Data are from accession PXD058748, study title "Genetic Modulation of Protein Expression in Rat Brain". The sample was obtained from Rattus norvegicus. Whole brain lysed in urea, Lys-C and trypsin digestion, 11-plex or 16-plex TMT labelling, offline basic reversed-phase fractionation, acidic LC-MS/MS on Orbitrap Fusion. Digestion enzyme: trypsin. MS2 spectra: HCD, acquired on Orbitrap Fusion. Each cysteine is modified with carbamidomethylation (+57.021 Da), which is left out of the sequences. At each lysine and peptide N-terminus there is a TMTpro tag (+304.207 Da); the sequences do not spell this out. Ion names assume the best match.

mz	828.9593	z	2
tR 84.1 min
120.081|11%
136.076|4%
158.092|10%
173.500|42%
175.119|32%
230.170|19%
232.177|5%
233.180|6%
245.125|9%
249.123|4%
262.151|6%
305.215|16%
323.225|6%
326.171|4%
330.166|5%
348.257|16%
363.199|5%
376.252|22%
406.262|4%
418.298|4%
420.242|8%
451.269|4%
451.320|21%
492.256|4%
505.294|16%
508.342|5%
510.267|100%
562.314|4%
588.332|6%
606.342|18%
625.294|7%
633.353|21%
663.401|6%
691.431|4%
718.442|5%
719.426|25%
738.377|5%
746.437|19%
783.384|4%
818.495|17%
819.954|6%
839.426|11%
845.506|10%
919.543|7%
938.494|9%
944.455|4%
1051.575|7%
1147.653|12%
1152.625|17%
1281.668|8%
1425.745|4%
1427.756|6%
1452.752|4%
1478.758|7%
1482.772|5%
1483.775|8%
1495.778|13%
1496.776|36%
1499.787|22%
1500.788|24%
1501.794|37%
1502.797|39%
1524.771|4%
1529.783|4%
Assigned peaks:
- y1, 175.12
- y2, 262.15
- y3, 363.20
- y4, 510.27
- y5, 625.29
- y6, 738.38
- y7, 839.43
- y8, 938.49
- y9, 1051.58
- y10, 1152.63
- y11, 1281.67
- b1, 376.25
- b2, 505.29
- b3, 606.34
- b4, 719.43
- b5, 818.50
- b6, 919.54
- b8, 1147.65
- y1-17, 158.09
- y2-17, 245.13
- y4-18, 492.26
- b3-18, 588.33
- a1, 348.26
- a4, 691.43
- p-18(2+), 819.95
- internal FT, 249.12
- internal TLD, 330.17
- immonium F, 120.08
- tag ion, 305.22
Call: AETLVTLDFTSR
Assignment confidence: very high, 99%
Modifications: only the fixed ones
Chemical formula: C67[13C]7H122N16[15N]2O24
Mass error: -0.9 ppm
Intensity explained: 50%
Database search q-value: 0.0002
Source protein: Lethal(2) giant larvae protein homolog 1 (Llgl1, Q8K4K5)